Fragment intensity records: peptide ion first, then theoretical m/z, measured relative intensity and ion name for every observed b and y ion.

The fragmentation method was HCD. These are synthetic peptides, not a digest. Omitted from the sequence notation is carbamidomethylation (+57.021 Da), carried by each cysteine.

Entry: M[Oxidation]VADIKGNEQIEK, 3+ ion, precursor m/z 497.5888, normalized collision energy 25
147.11 60 y1
247.11 140 b2
276.16 40 y2
318.15 50 b3
389.24 30 y3
409.21 20 y7^2
433.18 80 b4
473.25 120 y8^2
517.30 30 y4
529.80 440 y9^2
551.76 20 b10^2
587.31 170 y10^2
622.83 999 y11^2
646.34 10 y5
672.36 140 y12^2
760.38 10 y6
817.41 120 y7
945.50 20 y8

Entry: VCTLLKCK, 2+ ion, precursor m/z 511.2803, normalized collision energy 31
147.11 60 y1
260.11 390 b2
307.14 320 y2
361.15 120 b3
381.73 40 y6^2
435.24 270 y3
461.75 739 y7^2
474.24 40 b4
548.32 290 y4
587.32 20 b5
661.41 290 y5
762.45 999 y6
875.45 30 b7
922.48 330 y7

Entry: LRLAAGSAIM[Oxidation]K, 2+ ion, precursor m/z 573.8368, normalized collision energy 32
147.11 280 y1
270.19 70 b2
294.15 589 y2
335.21 30 b7^2
370.72 100 b8^2
383.28 10 b3
407.23 80 y3
427.27 50 b9^2
454.31 40 b4
478.27 30 y4
500.78 40 b10^2
517.29 10 y10^2
525.35 40 b5
582.37 40 b6
622.32 30 y6
669.40 160 b7
693.36 30 y7
740.44 999 b8
764.40 30 y8
853.53 939 b9
877.48 40 y9
1000.56 160 b10

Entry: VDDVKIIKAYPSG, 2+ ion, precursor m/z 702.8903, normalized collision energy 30
163.07 25 y2
215.10 162 b2
260.12 999 y3
330.13 575 b3
423.19 150 y4
429.20 100 b4
488.79 100 y9^2
538.33 75 y10^2
557.29 37 b5
595.84 100 y11^2
622.32 100 y6
670.38 212 b6
735.40 150 y7
783.46 87 b7
848.49 162 y8
976.58 200 y9
982.59 112 b9
1145.66 200 b10
1190.68 37 y11

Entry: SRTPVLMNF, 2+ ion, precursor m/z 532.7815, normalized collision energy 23
166.09 280 y1
280.13 639 y2
327.70 50 b6^2
393.22 230 b7^2
411.17 200 y3
450.24 250 b8^2
541.31 340 b5
654.39 849 b6
785.43 999 b7
821.42 50 y7
899.48 440 b8